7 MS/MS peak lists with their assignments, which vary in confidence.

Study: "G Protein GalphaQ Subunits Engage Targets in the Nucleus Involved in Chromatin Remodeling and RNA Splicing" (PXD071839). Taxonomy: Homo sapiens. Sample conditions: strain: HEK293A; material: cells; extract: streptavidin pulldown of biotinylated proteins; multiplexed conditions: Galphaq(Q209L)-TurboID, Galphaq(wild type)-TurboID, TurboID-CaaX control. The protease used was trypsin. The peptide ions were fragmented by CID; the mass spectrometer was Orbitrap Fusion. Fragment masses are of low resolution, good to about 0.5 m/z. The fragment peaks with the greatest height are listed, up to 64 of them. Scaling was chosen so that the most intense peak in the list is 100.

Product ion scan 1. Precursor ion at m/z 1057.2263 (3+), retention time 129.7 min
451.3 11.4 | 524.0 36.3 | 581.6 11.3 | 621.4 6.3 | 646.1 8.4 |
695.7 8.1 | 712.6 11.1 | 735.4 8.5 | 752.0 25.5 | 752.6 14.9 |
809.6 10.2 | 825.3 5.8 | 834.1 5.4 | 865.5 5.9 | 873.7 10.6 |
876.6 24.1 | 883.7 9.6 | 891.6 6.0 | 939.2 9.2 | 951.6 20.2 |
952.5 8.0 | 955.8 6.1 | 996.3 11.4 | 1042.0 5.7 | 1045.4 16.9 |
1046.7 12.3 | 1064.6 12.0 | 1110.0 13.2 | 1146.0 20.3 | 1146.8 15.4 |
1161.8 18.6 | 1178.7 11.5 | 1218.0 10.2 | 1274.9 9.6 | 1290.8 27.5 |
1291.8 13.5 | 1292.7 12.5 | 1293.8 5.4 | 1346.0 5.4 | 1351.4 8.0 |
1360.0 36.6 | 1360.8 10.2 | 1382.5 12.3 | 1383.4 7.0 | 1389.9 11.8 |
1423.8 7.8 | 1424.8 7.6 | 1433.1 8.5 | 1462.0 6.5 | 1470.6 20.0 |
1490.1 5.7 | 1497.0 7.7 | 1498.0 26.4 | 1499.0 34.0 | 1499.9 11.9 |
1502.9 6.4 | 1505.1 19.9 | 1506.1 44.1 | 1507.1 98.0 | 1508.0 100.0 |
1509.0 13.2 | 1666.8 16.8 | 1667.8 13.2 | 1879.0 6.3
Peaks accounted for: 451.3 -> y(1) +K[+304.2071] | 883.7 -> y(2) +K[+304.2071] | 524.0 -> y(3)^2 +Y | 1161.8 -> y(4) +D | 581.6 -> y(4)^2 | 1290.8 -> y(5) +E | 646.1 -> y(5)^2 | 1389.9 -> y(6) +V | 695.7 -> y(6)^2 | 1502.9 -> y(7) +L | 752.0 -> y(7)^2 | 809.6 -> y(8)^2 +D | 873.7 -> y(9)^2 +Q | 939.2 -> y(10)^2 +M | 996.3 -> y(11)^2 +N | 1110.0 -> y(13)^2 +LN | 1218.0 -> y(15)^2 +SE | 1274.9 -> y(16)^2 +N | 1382.5 -> y(18)^2 +SQ | 621.4 -> b(3) +[+304.2071]-TSQ | 735.4 -> b(4) +N | 951.6 -> b(6) +SE | 1064.6 -> b(7) +L | 1178.7 -> b(8) +N | 1423.8 -> b(10) +NM | 712.6 -> b(10)^2 | 1666.8 -> b(12) +QD | 834.1 -> b(12)^2 | 1879.0 -> b(14) +LV | 1360.0 -> b(18)^2 | 952.5 -> b(6) iso1 | 1291.8 -> y(5) iso1 | 1424.8 -> b(10) iso1 | 1667.8 -> b(12) iso1
Ranking:
- [+304.2071]-TSQNSELNNMQDLVEDYK[+304.2071]K[+304.2071] isolated at M+1 - toss-up
- [+304.2071]-TSQNSELNN[+0.9840]MQDLVEDYK[+304.2071]K[+304.2071] - long shot
- [+304.2071]-TSQNSELNNMQ[+0.9840]DLVEDYK[+304.2071]K[+304.2071] - long shot
Neutral mass: 3168.657 Da (M+1 peak)

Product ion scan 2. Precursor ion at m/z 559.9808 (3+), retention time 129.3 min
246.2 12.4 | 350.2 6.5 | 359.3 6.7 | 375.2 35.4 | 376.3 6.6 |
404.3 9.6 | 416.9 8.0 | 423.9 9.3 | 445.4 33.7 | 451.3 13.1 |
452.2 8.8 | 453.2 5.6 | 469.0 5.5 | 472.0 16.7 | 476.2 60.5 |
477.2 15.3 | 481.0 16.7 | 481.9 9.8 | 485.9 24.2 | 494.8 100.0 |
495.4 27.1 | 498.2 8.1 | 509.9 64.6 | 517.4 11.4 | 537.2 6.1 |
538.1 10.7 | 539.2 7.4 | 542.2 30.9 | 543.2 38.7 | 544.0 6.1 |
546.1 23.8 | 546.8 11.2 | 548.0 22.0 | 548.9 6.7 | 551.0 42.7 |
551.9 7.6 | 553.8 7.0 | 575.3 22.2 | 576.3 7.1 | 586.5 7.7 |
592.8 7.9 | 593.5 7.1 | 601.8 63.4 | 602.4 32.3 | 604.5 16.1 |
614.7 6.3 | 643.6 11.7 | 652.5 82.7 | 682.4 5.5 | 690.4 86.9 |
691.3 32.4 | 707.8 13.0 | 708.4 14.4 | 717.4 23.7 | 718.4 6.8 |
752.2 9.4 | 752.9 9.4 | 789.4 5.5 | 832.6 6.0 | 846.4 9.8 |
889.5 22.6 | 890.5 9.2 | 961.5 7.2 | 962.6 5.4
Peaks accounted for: 246.2 -> y(2) +AR | 375.2 -> y(3) +E | 476.2 -> y(4) +T | 575.3 -> y(5) +V | 690.4 -> y(6) +D | 789.4 -> y(7) +V | 846.4 -> y(8) +G | 423.9 -> y(8)^2 | 961.5 -> y(9) +N[+0.9840] | 538.1 -> y(10)^2 +I | 404.3 -> b(1) +[+304.2071]-V | 517.4 -> b(2) +L | 604.5 -> b(3) +S | 832.6 -> b(5) +IN[+0.9840] | 889.5 -> b(6) +G | 445.4 -> b(6)^2 | 494.8 -> b(7)^2 +V | 601.8 -> b(9)^2 +DV | 652.5 -> b(10)^2 +T | 485.9 -> b(7)-H2O^2 | 643.6 -> b(10)-H2O^2 | 477.2 -> y(4) iso1 | 576.3 -> y(5) iso1 | 691.3 -> y(6) iso1 | 890.5 -> b(6) iso1 | 962.6 -> y(9) iso1
Ranking:
- [+304.2071]-VLSIN[+0.9840]GVDVTEAR - near certain
Theoretical neutral mass: 1676.9270 Da
Neutral mass: 1676.921 Da

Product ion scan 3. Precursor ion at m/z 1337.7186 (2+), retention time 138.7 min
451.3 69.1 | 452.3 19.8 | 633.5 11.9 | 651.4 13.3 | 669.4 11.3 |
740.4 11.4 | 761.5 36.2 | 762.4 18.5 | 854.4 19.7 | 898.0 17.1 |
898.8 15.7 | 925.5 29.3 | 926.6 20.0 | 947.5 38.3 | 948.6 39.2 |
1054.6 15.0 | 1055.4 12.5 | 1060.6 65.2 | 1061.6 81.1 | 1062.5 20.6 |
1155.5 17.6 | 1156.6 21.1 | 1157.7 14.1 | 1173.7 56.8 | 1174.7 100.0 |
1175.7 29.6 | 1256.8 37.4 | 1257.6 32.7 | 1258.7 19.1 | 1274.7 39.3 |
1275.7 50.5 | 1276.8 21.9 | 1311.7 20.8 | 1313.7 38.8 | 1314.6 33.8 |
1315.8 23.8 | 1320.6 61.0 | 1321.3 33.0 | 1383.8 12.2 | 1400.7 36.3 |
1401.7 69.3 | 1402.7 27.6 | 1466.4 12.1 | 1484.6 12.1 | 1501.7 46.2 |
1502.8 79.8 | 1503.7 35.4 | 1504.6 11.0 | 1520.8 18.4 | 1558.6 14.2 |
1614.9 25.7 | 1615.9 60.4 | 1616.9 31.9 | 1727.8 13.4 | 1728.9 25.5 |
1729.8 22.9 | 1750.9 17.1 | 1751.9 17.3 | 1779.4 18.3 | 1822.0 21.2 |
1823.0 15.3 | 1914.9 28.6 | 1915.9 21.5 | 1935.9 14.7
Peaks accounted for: 451.3 -> y(1) +K[+304.2071] | 669.4 -> y(2) +W[+31.9898] | 740.4 -> y(3) +A | 854.4 -> y(4) +N | 925.5 -> y(5) +A | 1054.6 -> y(6) +E | 1155.5 -> y(7) +T | 1313.7 -> y(9) +GT | 1400.7 -> y(10) +S | 1501.7 -> y(11) +T | 1614.9 -> y(12) +L | 1727.8 -> y(13) +L | 633.5 -> b(3) +[+304.2071]-INT | 761.5 -> b(4) +Q | 947.5 -> b(5) +W | 1060.6 -> b(6) +L | 1173.7 -> b(7) +L | 1274.7 -> b(8) +T | 651.4 -> y(2)-H2O | 1484.6 -> y(11)-NH3 | 1156.6 -> b(7)-NH3 | 1401.7 -> b(10)-NH3 | 1502.8 -> b(11)-NH3 | 1256.8 -> b(8)-H2O or y(8) | 452.3 -> y(1) iso1 | 762.4 -> b(4) iso1 | 926.6 -> y(5) iso1 | 1055.4 -> y(6) iso1 | 1157.7 -> b(7)-NH3 iso1 | 1314.6 -> y(9) iso1 | 1402.7 -> b(10)-NH3 iso1 | 1503.7 -> b(11)-NH3 iso1
Ranking:
- [+304.2071]-INTQWLLTSGTTEANAW[+31.9898]K[+304.2071] - very likely
Theoretical neutral mass: 2673.4259 Da
Neutral mass: 2673.423 Da

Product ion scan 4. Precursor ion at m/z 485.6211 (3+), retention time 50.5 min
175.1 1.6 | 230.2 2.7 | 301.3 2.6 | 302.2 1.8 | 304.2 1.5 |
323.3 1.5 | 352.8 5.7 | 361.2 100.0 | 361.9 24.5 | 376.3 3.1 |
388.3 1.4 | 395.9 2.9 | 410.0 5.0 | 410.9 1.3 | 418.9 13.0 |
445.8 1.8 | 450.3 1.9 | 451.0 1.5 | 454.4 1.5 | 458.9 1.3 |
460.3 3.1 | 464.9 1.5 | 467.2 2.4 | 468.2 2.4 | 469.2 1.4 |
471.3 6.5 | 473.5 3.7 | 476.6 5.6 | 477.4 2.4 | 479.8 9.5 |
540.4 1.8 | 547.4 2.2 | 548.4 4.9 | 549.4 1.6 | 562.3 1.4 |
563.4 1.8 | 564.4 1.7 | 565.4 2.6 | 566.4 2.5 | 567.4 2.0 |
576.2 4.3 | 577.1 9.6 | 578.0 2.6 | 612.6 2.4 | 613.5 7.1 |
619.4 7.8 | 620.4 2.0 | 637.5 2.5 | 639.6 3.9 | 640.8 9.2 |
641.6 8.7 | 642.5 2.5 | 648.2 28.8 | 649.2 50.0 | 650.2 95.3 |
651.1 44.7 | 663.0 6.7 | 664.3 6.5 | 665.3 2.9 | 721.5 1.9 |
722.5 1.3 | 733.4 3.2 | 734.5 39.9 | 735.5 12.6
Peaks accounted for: 418.9 -> y(4)^2 | 376.3 -> b(1) +[+304.2071]-A | 548.4 -> b(3) +TA | 619.4 -> b(4) +A | 734.5 -> b(5) +N[+0.9840] | 640.8 -> b(7)^2 +NK[+304.2071] | 479.8 -> p-H2O^3 | 549.4 -> b(3) iso1 | 620.4 -> b(4) iso1 | 735.5 -> b(5) iso1
Ranking:
- [+304.2071]-ATAAN[+0.9840]NK[+304.2071]R - very likely
- [+304.2071]-ATAANN[+0.9840]K[+304.2071]R - long shot
These differ only in where the modification sits.
Theoretical neutral mass: 1453.8498 Da
Neutral mass: 1453.841 Da

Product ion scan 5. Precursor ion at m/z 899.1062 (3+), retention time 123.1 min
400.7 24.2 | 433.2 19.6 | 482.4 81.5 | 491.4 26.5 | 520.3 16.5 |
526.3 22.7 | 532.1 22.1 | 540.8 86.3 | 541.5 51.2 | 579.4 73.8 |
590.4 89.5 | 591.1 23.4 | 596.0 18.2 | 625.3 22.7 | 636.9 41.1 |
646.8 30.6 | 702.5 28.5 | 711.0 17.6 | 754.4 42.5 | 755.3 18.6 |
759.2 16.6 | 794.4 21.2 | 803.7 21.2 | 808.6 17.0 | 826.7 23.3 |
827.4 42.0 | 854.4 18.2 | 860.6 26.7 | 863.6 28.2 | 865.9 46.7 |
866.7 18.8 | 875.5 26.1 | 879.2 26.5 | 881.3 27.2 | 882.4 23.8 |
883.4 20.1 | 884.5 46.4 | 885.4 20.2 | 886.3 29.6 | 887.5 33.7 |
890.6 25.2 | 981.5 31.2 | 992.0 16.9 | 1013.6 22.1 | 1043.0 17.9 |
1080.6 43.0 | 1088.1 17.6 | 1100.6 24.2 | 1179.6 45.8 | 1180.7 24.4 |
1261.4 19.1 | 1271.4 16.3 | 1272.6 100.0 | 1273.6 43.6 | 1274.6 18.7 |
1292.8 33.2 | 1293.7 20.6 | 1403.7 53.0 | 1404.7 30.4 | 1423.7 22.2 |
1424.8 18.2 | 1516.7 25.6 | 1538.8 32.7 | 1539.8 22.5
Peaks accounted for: 526.3 -> y(4) | 625.3 -> y(5) +V | 754.4 -> y(6) +E | 1013.6 -> y(8) +C[+57.0215]V | 1100.6 -> y(9) +S | 579.4 -> y(10)^2 +G | 1272.6 -> y(11) +N[+0.9840] | 636.9 -> y(11)^2 | 1403.7 -> y(12) +M | 702.5 -> y(12)^2 | 1516.7 -> y(13) +I | 759.2 -> y(13)^2 | 808.6 -> y(14)^2 +V | 433.2 -> b(1) +[+304.2071]-Q | 520.3 -> b(2) +S | 981.5 -> b(6) | 491.4 -> b(6)^2 | 1080.6 -> b(7) +V | 1179.6 -> b(8) +V | 1292.8 -> b(9) +I | 1423.7 -> b(10) +M | 1538.8 -> b(11) +N[+0.9840] | 1261.4 -> b(20)^2 | 755.3 -> y(6) iso1 | 1180.7 -> b(8) iso1 | 1273.6 -> y(11) iso1 | 1293.7 -> b(9) iso1 | 1404.7 -> y(12) iso1 | 1424.8 -> b(10) iso1 | 1539.8 -> b(11) iso1
Ranking:
- [+304.2071]-QSPNSYVVIMN[+0.9840]GSC[+57.0215]VEVDVHR - very likely
Theoretical neutral mass: 2694.3066 Da
Neutral mass: 2694.297 Da

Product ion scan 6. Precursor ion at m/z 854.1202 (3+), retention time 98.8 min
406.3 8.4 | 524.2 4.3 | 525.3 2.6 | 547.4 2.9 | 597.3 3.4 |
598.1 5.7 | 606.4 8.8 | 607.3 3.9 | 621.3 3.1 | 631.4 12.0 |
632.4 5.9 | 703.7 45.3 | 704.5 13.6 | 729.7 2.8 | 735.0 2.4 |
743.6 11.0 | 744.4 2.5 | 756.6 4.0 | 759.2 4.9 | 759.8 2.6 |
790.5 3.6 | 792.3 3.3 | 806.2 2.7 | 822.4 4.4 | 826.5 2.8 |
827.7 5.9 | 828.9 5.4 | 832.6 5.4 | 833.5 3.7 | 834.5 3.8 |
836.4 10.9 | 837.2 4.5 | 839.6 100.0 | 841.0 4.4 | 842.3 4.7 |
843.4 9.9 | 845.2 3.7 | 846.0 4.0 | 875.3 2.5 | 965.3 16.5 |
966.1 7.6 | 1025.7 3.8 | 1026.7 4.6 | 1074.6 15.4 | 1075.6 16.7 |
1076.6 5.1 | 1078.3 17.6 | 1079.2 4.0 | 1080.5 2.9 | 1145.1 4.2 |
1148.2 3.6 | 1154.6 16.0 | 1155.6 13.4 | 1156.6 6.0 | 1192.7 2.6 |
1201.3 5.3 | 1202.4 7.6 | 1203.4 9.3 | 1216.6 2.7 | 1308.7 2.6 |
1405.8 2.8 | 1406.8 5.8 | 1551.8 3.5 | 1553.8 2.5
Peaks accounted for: 1074.6 -> y(9) | 606.4 -> y(10)^2 +H | 1308.7 -> y(11) +P | 1405.8 -> y(12) +P | 703.7 -> y(12)^2 | 832.6 -> y(14)^2 +EE | 965.3 -> y(17)^2 +PPA | 1078.3 -> y(19)^2 +PQ[+0.9840] | 406.3 -> b(1) +[+304.2071]-T | 826.5 -> b(5) | 1026.7 -> b(7) +AE | 743.6 -> b(11)^2 | 1145.1 -> b(18)^2
Ranking:
- [+304.2071]-TPQ[+0.9840]PPAEEPPHPLTYSQLPR - very likely
Theoretical neutral mass: 2559.3294 Da
Neutral mass: 2559.339 Da

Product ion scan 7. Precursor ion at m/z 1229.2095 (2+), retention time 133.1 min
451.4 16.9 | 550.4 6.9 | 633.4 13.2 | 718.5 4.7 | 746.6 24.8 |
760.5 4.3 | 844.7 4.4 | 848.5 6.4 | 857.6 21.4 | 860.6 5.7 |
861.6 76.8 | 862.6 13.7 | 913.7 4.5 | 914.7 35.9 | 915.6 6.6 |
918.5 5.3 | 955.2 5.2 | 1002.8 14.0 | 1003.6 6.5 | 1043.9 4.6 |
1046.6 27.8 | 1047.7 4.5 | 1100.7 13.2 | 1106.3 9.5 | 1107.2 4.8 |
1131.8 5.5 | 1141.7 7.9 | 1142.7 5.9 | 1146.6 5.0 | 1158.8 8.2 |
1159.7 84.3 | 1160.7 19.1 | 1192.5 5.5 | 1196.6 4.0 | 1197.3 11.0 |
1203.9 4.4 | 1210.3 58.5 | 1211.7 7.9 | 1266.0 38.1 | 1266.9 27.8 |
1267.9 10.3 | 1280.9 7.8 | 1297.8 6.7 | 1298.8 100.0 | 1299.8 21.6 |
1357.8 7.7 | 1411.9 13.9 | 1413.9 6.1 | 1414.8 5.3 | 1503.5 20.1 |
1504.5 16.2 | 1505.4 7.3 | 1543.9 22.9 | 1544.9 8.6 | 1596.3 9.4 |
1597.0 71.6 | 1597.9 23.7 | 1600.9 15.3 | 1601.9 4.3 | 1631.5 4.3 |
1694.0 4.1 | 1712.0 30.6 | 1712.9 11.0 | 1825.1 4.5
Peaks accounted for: 451.4 -> y(1) +K[+304.2071] | 550.4 -> y(2) +V | 760.5 -> y(4) +PL | 857.6 -> y(5) +P | 914.7 -> y(6) +G | 1043.9 -> y(7) +E | 1100.7 -> y(8) +G | 1298.8 -> y(10) +PT | 1411.9 -> y(11) +I | 1597.0 -> y(13) +GQ | 1712.0 -> y(14) +N[+0.9840] | 1825.1 -> y(15) +I | 633.4 -> b(3) +[+304.2071]-TLN | 746.6 -> b(4) +I | 861.6 -> b(5) +N[+0.9840] | 918.5 -> b(6) +G | 1046.6 -> b(7) +Q | 1159.7 -> b(8) +I | 1357.8 -> b(10) +PT | 1414.8 -> b(11) +G | 1543.9 -> b(12) +E | 1600.9 -> b(13) +G | 1280.9 -> y(10)-H2O | 1694.0 -> y(14)-H2O | 1141.7 -> b(8)-H2O | 718.5 -> a(4) | 1131.8 -> a(8) | 862.6 -> b(5) iso1 | 915.6 -> y(6) iso1 | 1047.7 -> b(7) iso1 | 1160.7 -> b(8) iso1 | 1299.8 -> y(10) iso1 | 1544.9 -> b(12) iso1 | 1597.9 -> y(13) iso1 | 1601.9 -> b(13) iso1 | 1712.9 -> y(14) iso1
Ranking:
- [+304.2071]-TLNIN[+0.9840]GQIPTGEGPPLVK[+304.2071] - near certain
Theoretical neutral mass: 2456.4136 Da
Neutral mass: 2456.404 Da